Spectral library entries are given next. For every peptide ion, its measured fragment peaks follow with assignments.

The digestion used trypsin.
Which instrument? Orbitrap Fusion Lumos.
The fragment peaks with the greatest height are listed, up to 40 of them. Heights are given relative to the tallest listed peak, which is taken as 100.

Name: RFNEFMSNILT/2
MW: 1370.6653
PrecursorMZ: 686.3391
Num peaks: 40
104.053 7 immonium M
110.071 2
120.065 2 y1
120.080 6 immonium F
129.102 2
175.119 3
199.181 2
200.140 1 int(NI-CO)
202.082 4 int(SN)
215.139 8 y2-H2O
217.137 6
228.132 1 int(NI)
233.150 10 y2
270.144 2
284.141 2
315.166 2 int(SNI)
347.666 5 b5²⁺
358.051 1
456.709 3 b7²⁺
505.222 2
570.268 6 b9²⁺
573.330 2
618.341 1
694.330 25 b5
797.374 3 a6
825.373 17 b6
885.403 2
894.390 14 b7-H2O
912.398 10 b7
996.437 1
998.441 8
999.460 5
1009.429 4 b8-NH3
1026.443 100 b8
1093.516 14
1111.533 52 a9
1126.577 9
1139.528 29 b9
1252.613 1 b10
1336.630 4
How sure: near certain, 99%